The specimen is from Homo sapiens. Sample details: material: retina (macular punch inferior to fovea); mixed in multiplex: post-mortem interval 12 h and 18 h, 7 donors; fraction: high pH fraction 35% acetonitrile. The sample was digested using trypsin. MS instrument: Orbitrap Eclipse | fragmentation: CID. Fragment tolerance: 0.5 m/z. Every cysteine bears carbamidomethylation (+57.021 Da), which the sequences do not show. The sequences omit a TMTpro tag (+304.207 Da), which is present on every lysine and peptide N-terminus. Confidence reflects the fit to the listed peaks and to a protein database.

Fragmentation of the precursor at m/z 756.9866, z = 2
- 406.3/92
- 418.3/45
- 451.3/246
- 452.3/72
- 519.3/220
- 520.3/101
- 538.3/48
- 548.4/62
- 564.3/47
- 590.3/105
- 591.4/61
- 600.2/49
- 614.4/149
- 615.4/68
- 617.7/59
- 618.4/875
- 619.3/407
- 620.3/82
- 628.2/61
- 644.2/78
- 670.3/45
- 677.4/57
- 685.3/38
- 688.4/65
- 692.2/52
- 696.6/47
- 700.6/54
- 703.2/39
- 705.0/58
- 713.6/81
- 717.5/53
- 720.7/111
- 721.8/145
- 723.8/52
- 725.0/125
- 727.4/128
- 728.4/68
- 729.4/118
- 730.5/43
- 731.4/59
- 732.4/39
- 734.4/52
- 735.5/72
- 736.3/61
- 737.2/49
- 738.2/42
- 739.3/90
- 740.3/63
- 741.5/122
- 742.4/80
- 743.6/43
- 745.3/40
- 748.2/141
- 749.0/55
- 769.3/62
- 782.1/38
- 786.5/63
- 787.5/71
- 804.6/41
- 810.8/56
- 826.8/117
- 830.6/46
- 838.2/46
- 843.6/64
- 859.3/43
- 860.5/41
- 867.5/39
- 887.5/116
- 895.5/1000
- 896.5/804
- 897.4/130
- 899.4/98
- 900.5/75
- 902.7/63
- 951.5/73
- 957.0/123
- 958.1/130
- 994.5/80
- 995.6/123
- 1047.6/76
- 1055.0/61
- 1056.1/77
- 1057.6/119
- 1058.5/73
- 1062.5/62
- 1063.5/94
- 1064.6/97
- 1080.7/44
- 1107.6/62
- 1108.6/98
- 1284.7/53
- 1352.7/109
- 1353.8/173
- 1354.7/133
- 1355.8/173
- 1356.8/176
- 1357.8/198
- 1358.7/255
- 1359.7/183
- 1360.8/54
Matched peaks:
451.3  y1
614.4  y2
727.4  y3
895.5  y5
994.5  y6
1107.6  y7
406.3  b1
519.3  b2
618.4  b3
786.5  b5
899.4  b6
1062.5  b7
590.3  a3
748.2  prec-H2O++
452.3  y1 M+1
520.3  b2 M+1
615.4  y2 M+1
619.3  b3 M+1
728.4  y3 M+1
ID: TLVPALYK (95%)
PTMs: only the fixed ones
Error: +0.9 ppm
Intensity explained: 36%
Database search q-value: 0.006
From protein: Hyccin 2 (HYCC2, Q8IXS8)
Position in protein: 36-43